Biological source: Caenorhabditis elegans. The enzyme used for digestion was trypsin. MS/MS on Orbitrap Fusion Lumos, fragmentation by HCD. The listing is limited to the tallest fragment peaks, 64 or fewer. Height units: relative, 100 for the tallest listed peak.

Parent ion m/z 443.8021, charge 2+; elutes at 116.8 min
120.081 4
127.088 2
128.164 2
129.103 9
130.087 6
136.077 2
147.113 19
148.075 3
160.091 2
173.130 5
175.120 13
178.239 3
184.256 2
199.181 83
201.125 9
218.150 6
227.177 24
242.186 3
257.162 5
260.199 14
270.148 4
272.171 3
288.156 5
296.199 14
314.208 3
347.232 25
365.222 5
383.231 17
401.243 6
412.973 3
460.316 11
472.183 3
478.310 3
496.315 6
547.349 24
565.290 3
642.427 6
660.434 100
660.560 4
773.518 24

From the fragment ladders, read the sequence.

For the precursor at m/z 443.8021 in charge state 2+, the neutral mass is 885.590 Da.

y series, C-terminal end first, starting from the mass of water plus a proton (19.018):
y1 147.113: +128.095 = K
y2 260.199: +113.086 = L/I
y3 347.232: +87.033 = S
y4 460.316: +113.084 = L/I
y5 547.349: +87.033 = S
y6 660.434: +113.085 = L/I
y7 773.518: +113.084 = L/I
End of the y ladder to MH+: 113.08 = L/I

Matched peptide: IILSISLK. Calculated mass: 885.590 Da. The masses do not tell L from I, so that choice is not read from the ladders.

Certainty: 99%
Peak assignments:
660.434: y6
199.181: a2
347.232: y3
773.518: y7
547.349: y5
227.177: b2
147.113: y1
296.199: int ILS-H2O
260.199: y2
460.316: y4
201.125: int LS
129.103: y1-H2O
401.243: int LSIS
642.427: y6-H2O
130.087: y1-NH3
173.130: int LS-CO
288.156: int SIS
270.148: int SIS-H2O
314.208: int ILS
242.186: y2-H2O